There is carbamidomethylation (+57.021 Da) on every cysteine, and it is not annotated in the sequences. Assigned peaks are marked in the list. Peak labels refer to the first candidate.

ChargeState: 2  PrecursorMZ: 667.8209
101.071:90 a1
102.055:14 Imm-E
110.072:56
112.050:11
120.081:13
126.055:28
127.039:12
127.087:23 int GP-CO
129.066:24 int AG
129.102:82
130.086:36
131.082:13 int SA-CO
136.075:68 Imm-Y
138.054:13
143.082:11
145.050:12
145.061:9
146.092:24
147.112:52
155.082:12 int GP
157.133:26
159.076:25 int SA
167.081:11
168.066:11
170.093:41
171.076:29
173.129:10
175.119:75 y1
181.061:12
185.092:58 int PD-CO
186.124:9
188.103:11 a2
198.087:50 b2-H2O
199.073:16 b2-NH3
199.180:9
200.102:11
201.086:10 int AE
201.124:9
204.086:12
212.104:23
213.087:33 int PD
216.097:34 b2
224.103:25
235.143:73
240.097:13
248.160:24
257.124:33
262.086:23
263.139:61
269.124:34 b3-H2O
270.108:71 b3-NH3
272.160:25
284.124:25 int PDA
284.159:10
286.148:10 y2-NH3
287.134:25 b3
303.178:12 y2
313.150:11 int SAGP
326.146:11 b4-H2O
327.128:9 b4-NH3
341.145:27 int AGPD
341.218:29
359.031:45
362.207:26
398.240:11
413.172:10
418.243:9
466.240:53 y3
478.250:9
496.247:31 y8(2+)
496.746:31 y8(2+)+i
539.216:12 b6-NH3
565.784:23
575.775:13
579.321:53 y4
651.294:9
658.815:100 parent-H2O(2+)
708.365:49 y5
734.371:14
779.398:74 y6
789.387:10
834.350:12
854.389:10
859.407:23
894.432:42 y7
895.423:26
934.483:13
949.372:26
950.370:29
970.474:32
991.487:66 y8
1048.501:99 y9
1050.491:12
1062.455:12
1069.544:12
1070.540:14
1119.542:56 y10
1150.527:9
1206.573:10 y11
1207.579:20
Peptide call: QSAGPDAEIYQR (prob. 99%)
Mods: none
Calculated monoisotopic mass: 1333.6262 Da
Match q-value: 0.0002
Order taken from the database: none
Further peaks fit a co-eluting peptide: VYVVQSEEGPPK, 2+, precursor 666.34. Ions: y1 147.112, b2 263.139, y3 341.218, b3 362.207, y4 398.240, y10 1069.544

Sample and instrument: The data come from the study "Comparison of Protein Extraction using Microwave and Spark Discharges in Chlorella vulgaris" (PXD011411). The sample was sourced from Chlorella vulgaris. Pellets bead-homogenised in TRIS/NaCl/TCEP buffer with CHAPS rinse; acetone precipitation, TCEP reduction, iodoacetamide alkylation, trypsin digestion, C18 stage-tip desalting; nano-LC reversed-phase C18 245 min gradient on Q Exactive, DDA Top10 HCD, label-free. Digestion was done with trypsin. Spectra were acquired by HCD fragmentation; the instrument was Q Exactive.